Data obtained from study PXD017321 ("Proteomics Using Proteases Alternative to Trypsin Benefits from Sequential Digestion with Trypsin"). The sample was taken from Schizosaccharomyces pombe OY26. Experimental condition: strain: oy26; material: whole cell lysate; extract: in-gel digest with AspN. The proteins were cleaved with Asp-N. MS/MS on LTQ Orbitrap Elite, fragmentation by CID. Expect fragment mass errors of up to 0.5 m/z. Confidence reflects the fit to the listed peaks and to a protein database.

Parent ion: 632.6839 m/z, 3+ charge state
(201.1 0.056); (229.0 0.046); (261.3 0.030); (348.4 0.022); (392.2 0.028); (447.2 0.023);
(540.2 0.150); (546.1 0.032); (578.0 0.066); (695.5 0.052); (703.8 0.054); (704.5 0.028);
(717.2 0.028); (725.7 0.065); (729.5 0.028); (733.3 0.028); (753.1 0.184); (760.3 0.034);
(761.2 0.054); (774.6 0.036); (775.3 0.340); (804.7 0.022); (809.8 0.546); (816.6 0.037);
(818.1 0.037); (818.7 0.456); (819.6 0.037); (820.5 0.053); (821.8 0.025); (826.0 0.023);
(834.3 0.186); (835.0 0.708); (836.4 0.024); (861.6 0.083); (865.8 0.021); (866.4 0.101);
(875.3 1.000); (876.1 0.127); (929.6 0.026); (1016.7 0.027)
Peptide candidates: {"DLYVELSKKYPIVSIE": "firm"}
Monoisotopic mass: 1895.0292 Da
Protein: Enolase 1-1 (eno101, P40370)
Species: Schizosaccharomyces pombe
Marked peaks: 201.1 a2+ | 229.0 b2+ | 261.3 y2+ | 348.4 y3+ | 392.2 b3+ | 447.2 y4+ | 540.2 b14-H2O+++ | 725.7 b12++ | 733.3 b6+ | 753.1 y13++ | 775.3 b13++ | 809.8 b14-H2O++ or b14-NH3++ | 818.7 b14++ | 835.0 y14++ | 866.4 b15-H2O++ or b15-NH3++ | 875.3 b15++